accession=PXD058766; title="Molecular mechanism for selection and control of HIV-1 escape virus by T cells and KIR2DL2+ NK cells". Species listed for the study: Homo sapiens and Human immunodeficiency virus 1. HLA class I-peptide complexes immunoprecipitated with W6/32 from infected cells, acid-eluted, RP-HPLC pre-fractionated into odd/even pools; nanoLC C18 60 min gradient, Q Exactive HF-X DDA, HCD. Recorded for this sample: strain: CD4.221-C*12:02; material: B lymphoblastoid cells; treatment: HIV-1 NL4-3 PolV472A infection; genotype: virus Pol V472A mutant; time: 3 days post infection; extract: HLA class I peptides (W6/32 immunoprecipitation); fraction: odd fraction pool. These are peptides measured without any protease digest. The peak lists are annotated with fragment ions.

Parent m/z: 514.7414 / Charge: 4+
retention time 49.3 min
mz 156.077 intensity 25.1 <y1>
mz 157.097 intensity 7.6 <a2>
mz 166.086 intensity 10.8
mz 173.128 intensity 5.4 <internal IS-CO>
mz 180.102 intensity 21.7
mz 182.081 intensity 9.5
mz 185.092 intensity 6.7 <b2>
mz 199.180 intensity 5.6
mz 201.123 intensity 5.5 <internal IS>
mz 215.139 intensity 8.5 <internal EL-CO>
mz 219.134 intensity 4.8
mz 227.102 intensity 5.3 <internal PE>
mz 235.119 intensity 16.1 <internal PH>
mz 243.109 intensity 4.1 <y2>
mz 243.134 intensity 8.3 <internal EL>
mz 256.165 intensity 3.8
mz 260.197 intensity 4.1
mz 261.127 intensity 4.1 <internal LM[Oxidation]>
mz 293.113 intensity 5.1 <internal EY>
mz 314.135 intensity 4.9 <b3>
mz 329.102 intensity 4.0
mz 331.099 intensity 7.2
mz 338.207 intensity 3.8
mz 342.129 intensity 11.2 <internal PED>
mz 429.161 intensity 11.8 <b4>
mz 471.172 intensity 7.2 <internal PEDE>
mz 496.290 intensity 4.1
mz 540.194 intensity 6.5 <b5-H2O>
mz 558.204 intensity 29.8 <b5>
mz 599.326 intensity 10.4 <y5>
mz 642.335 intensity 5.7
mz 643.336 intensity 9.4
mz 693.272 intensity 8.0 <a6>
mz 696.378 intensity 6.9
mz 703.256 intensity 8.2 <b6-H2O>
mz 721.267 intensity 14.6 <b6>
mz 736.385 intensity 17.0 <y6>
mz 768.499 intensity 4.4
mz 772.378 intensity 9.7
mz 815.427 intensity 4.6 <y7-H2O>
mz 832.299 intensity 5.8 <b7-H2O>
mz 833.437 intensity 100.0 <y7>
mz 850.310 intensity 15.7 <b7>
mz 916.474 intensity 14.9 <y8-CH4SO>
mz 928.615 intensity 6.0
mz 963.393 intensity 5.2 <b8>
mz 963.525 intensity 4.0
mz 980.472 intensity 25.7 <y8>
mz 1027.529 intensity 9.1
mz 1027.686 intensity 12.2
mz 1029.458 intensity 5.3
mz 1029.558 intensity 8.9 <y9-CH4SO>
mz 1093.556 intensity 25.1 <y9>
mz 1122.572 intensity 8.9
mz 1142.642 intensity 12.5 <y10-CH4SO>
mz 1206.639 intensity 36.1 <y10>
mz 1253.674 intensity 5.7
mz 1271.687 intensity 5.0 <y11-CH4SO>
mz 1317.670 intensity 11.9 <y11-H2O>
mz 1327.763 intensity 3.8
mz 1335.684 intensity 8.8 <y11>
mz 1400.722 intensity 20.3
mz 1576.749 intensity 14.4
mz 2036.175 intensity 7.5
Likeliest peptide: SPEDEYELLM[Oxidation]PHRISSH
How sure: 98%
Alternatives: none
Chemical formula: C88H134N24O31S; Calculated mass: 2054.9368 Da; Precursor error: -0.1 ppm; Matched intensity: 71%; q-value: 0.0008; Source protein: Germinal center-associated signaling and motility protein (GCSAM, Q8N6F7); Residues: 143-159; Species: Homo sapiens